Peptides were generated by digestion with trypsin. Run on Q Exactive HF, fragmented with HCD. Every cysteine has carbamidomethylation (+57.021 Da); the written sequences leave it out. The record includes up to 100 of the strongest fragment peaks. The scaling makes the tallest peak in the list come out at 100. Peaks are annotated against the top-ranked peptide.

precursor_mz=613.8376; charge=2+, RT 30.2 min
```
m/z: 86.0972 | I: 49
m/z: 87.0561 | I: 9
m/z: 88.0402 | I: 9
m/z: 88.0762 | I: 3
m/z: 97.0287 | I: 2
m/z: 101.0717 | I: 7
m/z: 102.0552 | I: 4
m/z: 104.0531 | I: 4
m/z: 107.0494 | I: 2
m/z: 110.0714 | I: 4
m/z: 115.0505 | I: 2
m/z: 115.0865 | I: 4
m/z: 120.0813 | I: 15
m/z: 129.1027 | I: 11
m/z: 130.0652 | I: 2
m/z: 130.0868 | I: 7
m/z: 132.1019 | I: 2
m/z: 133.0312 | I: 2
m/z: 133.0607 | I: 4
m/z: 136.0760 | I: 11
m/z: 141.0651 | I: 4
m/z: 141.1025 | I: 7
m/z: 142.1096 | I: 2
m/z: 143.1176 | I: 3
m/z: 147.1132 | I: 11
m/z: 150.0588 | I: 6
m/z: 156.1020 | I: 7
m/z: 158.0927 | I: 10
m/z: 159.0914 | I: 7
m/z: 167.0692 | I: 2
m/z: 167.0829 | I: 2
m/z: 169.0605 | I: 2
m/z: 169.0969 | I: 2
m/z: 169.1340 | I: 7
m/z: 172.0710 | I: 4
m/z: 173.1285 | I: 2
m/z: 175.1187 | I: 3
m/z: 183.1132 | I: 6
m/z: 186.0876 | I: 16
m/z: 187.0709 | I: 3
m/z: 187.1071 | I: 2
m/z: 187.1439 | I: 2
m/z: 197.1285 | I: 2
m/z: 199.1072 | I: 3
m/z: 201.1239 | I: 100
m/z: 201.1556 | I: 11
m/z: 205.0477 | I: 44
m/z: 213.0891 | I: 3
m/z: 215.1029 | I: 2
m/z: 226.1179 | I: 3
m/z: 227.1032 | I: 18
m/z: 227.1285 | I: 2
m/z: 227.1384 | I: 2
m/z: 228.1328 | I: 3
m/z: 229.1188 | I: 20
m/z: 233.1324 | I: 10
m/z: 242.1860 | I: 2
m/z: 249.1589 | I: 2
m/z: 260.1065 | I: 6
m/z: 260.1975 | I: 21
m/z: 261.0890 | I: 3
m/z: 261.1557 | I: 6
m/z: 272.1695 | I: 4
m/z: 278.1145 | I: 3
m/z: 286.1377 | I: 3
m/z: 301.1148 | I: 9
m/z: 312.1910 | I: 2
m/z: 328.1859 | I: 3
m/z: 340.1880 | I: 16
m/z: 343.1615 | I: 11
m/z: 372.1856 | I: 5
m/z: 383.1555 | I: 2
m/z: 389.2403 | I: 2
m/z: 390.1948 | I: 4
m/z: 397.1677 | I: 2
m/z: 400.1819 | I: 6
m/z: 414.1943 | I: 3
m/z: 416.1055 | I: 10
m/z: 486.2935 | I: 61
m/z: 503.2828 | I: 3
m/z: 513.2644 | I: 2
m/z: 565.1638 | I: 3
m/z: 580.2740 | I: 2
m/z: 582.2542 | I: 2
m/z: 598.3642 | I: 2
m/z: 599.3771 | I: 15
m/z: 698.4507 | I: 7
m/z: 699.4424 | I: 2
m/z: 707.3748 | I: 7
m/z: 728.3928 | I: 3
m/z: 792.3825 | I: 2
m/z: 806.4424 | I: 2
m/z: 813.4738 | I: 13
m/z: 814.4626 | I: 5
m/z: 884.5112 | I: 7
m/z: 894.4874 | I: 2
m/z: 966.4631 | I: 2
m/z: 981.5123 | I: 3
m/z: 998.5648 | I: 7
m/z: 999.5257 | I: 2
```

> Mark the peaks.
y1: 147.1132
y2: 260.1975
y3: 389.2403
y4: 486.2935
y5: 599.3771
y6: 698.4507
y7: 813.4738
y8: 884.5112
b2: 229.1188
b3: 343.1615
y1-H2O: 129.1027
y1-NH3: 130.0868
y2-H2O: 242.1860
a1: 88.0402
a2: 201.1239
NA-CO internal: 158.0927
NA internal: 186.0876
AD internal: 187.0709
DV-CO internal: 187.1071
PE-CO internal: 199.1072
DV internal: 215.1029
PE internal: 227.1032
IN internal: 228.1328
NAD internal: 301.1148
DVL internal: 328.1859
LPE internal: 340.1880
NADV internal: 400.1819
imm(L/I): 86.0972
imm(N): 87.0561
imm(E): 102.0552

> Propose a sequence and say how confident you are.
DINADVLPEIK, 0.99

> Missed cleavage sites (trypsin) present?
Zero.

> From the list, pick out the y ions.
y1, y2, y3, y4, y5, y6, y7 and y8.